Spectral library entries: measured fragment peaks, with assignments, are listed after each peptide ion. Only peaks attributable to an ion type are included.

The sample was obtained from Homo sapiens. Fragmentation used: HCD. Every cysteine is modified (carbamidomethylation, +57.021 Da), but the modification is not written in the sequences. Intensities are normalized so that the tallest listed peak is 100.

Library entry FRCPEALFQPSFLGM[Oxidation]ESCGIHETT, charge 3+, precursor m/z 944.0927
251.150:17 "int IH"
267.109:9 "int HE"
276.133:23 "int FQ"
314.148:10 "int PSF-18"
332.161:12 "int PSF"
487.211:25 "y4"
657.323:10 "y6"
690.298:13 "b5"
761.339:26 "b6"
841.350:17 "y15(2+)"
874.423:69 "b7"
904.374:17 "y8"
1021.493:44 "b8"
1033.411:15 "y9"
1121.557:24 "a9"
1149.551:100 "b9"
1172.529:21 "b20(2+)"
1237.477:43 "y11"
1333.641:12 "b11"
1350.572:20 "y12"
1480.701:12 "b12"
1617.718:19 "y15-64"
1681.723:32 "y15"
How sure: secure, 99%